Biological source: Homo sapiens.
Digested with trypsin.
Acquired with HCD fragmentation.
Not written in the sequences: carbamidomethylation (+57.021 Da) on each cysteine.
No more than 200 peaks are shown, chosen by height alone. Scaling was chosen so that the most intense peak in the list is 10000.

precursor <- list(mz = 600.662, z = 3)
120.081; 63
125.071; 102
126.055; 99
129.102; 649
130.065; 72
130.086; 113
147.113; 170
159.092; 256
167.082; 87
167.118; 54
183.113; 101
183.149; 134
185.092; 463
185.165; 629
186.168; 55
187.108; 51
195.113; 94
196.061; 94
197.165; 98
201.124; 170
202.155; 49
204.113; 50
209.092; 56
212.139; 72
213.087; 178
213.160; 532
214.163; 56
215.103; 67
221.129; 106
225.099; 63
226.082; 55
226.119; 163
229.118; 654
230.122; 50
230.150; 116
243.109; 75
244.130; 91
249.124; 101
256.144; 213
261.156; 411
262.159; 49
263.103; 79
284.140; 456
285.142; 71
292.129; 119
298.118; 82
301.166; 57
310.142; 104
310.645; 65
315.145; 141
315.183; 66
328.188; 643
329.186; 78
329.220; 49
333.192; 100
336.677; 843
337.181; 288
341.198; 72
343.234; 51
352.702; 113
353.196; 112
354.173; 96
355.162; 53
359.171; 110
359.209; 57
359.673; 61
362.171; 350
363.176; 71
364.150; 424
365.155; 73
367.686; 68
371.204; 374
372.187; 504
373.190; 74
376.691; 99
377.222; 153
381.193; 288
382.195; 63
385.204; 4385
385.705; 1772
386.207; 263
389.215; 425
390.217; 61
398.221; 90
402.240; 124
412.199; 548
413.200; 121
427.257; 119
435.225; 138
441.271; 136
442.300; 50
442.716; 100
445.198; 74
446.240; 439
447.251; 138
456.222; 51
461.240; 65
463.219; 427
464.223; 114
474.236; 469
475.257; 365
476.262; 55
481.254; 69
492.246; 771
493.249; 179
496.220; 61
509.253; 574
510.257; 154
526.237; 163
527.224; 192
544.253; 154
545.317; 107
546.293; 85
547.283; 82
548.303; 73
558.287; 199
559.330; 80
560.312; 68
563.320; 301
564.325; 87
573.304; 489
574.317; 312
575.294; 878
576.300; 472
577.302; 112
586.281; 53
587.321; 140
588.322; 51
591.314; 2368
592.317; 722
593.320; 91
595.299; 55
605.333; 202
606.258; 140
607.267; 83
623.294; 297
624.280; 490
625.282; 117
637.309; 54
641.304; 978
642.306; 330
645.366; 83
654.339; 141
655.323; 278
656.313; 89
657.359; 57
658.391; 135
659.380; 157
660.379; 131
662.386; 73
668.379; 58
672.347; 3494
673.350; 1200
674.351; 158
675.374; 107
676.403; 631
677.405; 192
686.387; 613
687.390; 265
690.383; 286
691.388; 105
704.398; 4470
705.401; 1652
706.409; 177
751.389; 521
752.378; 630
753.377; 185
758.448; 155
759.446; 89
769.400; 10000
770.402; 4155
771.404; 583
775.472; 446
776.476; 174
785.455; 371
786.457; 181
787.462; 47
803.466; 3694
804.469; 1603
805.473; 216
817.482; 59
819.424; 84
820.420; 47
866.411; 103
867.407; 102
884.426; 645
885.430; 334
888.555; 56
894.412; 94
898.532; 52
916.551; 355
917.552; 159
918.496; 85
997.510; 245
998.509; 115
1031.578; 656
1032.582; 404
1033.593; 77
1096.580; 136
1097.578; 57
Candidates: {"KTFDVIVIDPPWQNK": "99%"}
Mods: none; Cleavages seen: 13 of 14; Source protein: N(6)-adenine-specific methyltransferase METTL4 (METTL4, Q8N3J2); Residues: 279-293; Protein's organism: Homo sapiens; Neutral mass: 1798.964 Da; Order not shown by the fragments: K1-T2
Fragment assignments: 769.40 y6, 704.40 b6, 385.20 y6++, 770.40 y6 13C, 803.47 b7, 672.35 y5, 591.31 b5, 385.71 y6++ 13C, 705.40 b6 13C, 804.47 b7 13C, 673.35 y5 13C, 575.29 y4, 336.68 y5++, 492.25 b4, 592.32 b5 13C, 1031.58 b9, 229.12 internal-ID, 129.10 y1-H2O, 884.43 y7, 328.19 internal-DVI, 676.40 a6, 752.38 y6-NH3, 185.17 internal-VI-CO, 686.39 b6-H2O, 771.40 y6 13C2, 509.25 internal-PPWQ, 412.20 internal-PWQ, 213.16 internal-VI, 372.19 y3-NH3, 573.30 b5-H2O, 576.30 y4 13C, 474.24 b4-H2O, 185.09 internal-DP-CO, 284.14 internal-PW, 775.47 a7, 463.22 internal-TFDV, 389.22 y3, 364.15 internal-TFD, 261.16 y2, 1032.58 b9 13C, 371.20 y3-H2O, 785.46 b7-H2O, 475.26 y12+++, 916.55 b8, 362.17 internal-FDV, 885.43 y7 13C, 563.32 a5, 623.29 internal-PPWQN, 337.18 y5++ 13C, 381.19 internal-PPW, 655.32 y5-NH3, 687.39 b6-H2O 13C, 386.21 y6++ 13C2, 159.09 immonium W, 997.51 y8, 805.47 b7 13C2, 256.14 internal-PW-CO, 605.33 y10++, 677.41 a6 13C, 753.38 y6-NH3 13C, 786.46 b7-H2O 13C, 493.25 b4 13C, 213.09 internal-DP, 706.41 b6 13C2, 776.48 a7 13C, 147.11 y1, 201.12 internal-ID-CO, 917.55 b8 13C, 674.35 y5 13C2, 510.26 internal-PPWQ 13C, 377.22 b3, 315.15 internal-WQ, 441.27 internal-IVID, 1096.58 y9, 402.24 b7++, 413.20 internal-PWQ 13C, 427.26 internal-DVIV, 230.15 b2, 998.51 y8 13C, 464.22 internal-TFDV 13C, 352.70 b6++, 130.09 y1-NH3, 577.30 y4 13C2, 221.13 internal-TF-CO, 310.14 internal-DPP, 866.41 y7-H2O, 867.41 y7-H2O 13C, 249.12 internal-TF, 442.72 y7++, 376.69 y6-NH3++, 195.11 y3++, 593.32 b5 13C2, 244.13 y2-NH3, 564.33 a5 13C, 263.10 internal-FD, 1033.59 b9 13C2, 243.11 internal-QN, 373.19 y3-NH3 13C, 365.16 internal-TFD 13C, 212.14 b2-H2O, 285.14 internal-PW 13C, 363.18 internal-FDV 13C, 215.10 internal-DV, 382.20 internal-PPW 13C, 120.08 immonium F, 496.22 internal-DPPW, 390.22 y3 13C, 1097.58 y9 13C, 359.21 b3-H2O, 888.56 a8, 214.16 internal-VI 13C, 186.17 internal-VI-CO 13C, 898.53 b8-H2O, 187.11 internal-DV-CO, 230.12 internal-ID 13C, 262.16 y2 13C, 202.16 a2, 787.46 b7-H2O 13C2